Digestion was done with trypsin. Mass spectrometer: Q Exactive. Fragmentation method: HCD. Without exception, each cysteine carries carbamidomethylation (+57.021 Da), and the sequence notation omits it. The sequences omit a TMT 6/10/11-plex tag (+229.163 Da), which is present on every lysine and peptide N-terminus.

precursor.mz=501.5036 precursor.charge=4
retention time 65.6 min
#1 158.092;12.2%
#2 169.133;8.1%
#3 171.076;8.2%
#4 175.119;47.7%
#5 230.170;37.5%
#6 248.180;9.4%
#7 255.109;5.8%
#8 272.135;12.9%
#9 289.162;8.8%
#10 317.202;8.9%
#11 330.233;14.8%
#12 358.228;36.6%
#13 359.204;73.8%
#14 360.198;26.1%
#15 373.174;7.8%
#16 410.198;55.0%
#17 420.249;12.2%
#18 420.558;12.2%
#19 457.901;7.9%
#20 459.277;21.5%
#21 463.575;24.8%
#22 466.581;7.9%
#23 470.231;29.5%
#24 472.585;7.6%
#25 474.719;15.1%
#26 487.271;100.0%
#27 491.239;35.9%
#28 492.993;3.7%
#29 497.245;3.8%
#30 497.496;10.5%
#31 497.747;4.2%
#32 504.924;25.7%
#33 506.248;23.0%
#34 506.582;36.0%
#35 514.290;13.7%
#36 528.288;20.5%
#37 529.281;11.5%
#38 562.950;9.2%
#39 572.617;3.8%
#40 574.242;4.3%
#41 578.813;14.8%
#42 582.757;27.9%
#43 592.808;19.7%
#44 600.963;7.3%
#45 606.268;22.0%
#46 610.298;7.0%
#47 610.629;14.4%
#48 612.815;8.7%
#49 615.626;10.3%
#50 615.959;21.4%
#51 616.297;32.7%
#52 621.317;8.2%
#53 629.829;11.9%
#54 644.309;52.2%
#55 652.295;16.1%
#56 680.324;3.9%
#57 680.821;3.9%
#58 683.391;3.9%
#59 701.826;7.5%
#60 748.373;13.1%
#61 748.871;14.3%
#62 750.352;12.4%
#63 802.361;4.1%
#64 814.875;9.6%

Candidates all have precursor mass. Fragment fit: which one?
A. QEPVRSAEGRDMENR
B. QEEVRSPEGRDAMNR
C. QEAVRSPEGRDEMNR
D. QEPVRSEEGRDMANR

D - QEPVRSEEGRDMANR. Compare the matched b and y ions: 9 for A, 15 for B, 6 for C and 19 for D.

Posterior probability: 99%
Identified fragments: y(1)-17 158.09 | y(1) 175.12 | intact tag 230.17 | y(2)-17 272.14 | y(2) 289.16 | a(1) 330.23 | b(1) 358.23 | y(3) 360.20 | y(6)-17^2 373.17 | y(7)^2 410.20 | b(5)^2 420.25 | a(2) 459.28 | b(10)^3 466.58 | y(8)^2 474.72 | b(2) 487.27 | y(4) 491.24 | precursor-17^4 497.25 | b(11)^3 504.92 | y(13)^3 506.25 | y(13)^3+i 506.58 | b(7)^2 528.29 | y(10)-17^2 574.24 | y(10)^2 582.76 | b(8)^2 592.81 | y(5) 606.27 | b(14)^3 610.30 | b(14)^3+i 610.63 | b(9)^2 621.32 | y(11)-17^2 652.30 | b(4) 683.39 | y(12)-17^2 701.83 | b(11)-17^2 748.37 | b(11)-17^2+i 748.87 | y(13)-17^2 750.35 | y(7)-17 802.36 | y(14)-17^2 814.88